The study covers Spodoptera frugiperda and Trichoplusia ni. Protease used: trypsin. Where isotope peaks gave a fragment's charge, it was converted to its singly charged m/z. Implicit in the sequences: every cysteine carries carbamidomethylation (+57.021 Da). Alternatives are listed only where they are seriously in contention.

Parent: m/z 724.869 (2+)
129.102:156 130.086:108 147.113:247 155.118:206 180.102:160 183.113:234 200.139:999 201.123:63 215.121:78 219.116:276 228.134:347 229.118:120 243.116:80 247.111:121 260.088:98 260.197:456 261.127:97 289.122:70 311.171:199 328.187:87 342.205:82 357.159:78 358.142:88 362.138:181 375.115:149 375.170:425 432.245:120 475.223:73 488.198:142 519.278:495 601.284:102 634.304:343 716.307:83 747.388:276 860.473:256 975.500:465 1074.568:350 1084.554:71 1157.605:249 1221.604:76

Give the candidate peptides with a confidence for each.
NLM(+15.99)VDLLDSGDIK - near certain

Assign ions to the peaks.
mz,ion
129.102,y1-H2O
130.086,y1-NH3
147.113,y1
200.139,a2
201.123,int DL-CO
219.116,int M(+15.99)V-CO
228.134,b2
229.118,int DL
247.111,int M(+15.99)V
260.088,int DSG
260.197,y2
261.127,int LM(+15.99)
311.171,b3-CH4SO
328.187,int VDL
342.205,int DLL
357.159,b3-H2O
358.142,b3-NH3
362.138,int M(+15.99)VD
375.115,int DSGD
375.170,b3
432.245,y4
475.223,int LM(+15.99)VD
519.278,y5
634.304,y6
747.388,y7
860.473,y8
975.500,y9
1074.568,y10
1157.605,y11-CH4SO
1221.604,y11